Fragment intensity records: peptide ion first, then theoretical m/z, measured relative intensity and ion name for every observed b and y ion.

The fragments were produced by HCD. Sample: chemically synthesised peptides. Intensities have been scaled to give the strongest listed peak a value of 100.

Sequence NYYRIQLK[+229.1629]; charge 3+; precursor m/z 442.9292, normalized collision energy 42
[299.1426, 3%] (b4(2+))
[376.2757, 100%] (y1)
[443.8054, 14%] (y5(2+))
[489.3598, 32%] (y2)
[525.3371, 27%] (y6(2+))
[606.8687, 5%] (y7(2+))
[617.4184, 8%] (y3)
[730.5024, 6%] (y4)

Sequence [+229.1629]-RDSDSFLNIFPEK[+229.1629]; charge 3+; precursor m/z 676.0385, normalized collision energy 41
[251.1528, 5%] (b2(2+))
[294.6688, 1%] (b3(2+))
[301.6892, 21%] (y3(2+))
[352.1823, 34%] (b4(2+))
[376.2757, 50%] (y1)
[386.2713, 4%] (b1)
[395.6983, 15%] (b5(2+))
[469.2325, 26%] (b6(2+))
[501.2982, 4%] (b2)
[505.3183, 31%] (y2)
[525.7745, 33%] (b7(2+))
[582.7960, 90%] (b8(2+))
[588.3303, 1%] (b3)
[602.3711, 100%] (y3)
[639.3380, 4%] (b9(2+))
[703.3572, 17%] (b4)
[749.4395, 24%] (y4)
[790.3893, 6%] (b5)
[862.5236, 2%] (y5)
[937.4577, 13%] (b6)
[976.5665, 1%] (y6)
[1050.5417, 7%] (b7)
[1164.5847, 24%] (b8)
[1277.6687, 1%] (b9)

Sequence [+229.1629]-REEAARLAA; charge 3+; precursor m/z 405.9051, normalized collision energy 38
[161.0921, 38%] (y2)
[193.6393, 32%] (b1(2+))
[258.1606, 12%] (b2(2+))
[322.6819, 56%] (b3(2+))
[358.2004, 35%] (b4(2+))
[393.7190, 44%] (b5(2+))
[430.2773, 35%] (y4)
[501.3144, 100%] (y5)
[572.3515, 82%] (y6)
[701.3940, 29%] (y7)
[715.3936, 6%] (b4)
[786.4307, 12%] (b5)
[830.4366, 24%] (y8)